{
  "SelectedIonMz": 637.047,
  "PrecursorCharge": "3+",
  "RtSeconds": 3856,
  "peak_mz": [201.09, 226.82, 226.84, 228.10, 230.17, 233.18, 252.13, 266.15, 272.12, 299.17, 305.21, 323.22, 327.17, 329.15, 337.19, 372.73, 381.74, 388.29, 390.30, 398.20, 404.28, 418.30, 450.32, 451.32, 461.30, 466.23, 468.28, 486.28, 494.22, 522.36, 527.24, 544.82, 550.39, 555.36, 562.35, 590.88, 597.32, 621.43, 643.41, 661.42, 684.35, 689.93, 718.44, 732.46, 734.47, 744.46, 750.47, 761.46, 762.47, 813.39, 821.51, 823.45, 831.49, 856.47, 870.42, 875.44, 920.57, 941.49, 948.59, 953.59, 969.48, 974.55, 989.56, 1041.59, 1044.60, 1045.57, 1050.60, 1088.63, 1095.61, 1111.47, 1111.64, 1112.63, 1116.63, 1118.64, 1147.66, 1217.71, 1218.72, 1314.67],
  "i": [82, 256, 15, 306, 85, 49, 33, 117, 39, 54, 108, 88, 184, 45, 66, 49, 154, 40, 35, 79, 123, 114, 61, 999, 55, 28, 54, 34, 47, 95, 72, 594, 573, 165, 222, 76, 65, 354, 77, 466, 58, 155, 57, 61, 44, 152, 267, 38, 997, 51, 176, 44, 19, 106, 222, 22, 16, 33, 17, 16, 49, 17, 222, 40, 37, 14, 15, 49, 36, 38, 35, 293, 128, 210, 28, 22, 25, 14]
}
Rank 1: (+304.21)-VGTVTP(+15.99)NVAEAVK(+304.21)
Confidence in the match: 0.70
Neutral mass: 1908.119 Da
Peak identities: y1 +K(+304.21) (451.32), y2 +V (550.39), y3 +A (621.43), y4 +E (750.47), y5 +A (821.51), y6 +V (920.57), y8 +P(+15.99)N (1147.66), b1 +(+304.21)-V (404.28), b2 +G (461.30), b3 +T (562.35), b4 +V (661.42), b5 +T (762.47), b7 +P(+15.99)N (989.56), b8 +V (1088.63), y4-H2O (732.46), b4-H2O (643.41), b5-H2O (744.46), a5 (734.47), int AE (201.09), int P(+15.99)N (228.10), int AEA (272.12), int P(+15.99)NV (327.17), int TP(+15.99)N (329.15), int P(+15.99)NVA (398.20), int P(+15.99)NVAE (527.24), tag ion (305.21)

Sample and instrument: For digestion, trypsin was used. MS/MS acquired on Orbitrap Fusion Lumos.